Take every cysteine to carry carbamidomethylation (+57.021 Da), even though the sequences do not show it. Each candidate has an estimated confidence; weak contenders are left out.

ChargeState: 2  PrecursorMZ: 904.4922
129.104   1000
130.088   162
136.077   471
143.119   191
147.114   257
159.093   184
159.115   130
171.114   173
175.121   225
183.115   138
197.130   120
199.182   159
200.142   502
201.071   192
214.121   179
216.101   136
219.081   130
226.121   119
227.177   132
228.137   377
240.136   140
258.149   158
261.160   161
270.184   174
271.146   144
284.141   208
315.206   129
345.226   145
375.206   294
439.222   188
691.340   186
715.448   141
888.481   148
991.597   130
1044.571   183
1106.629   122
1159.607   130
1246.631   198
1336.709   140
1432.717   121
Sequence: no reliable match
Measured neutral mass: 1806.970 Da

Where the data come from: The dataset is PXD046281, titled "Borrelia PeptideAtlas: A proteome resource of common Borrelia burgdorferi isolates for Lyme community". The sample was sourced from Borreliella burgdorferi. Sample conditions: strain: B31; time: stationary phase; method: Q Exactive.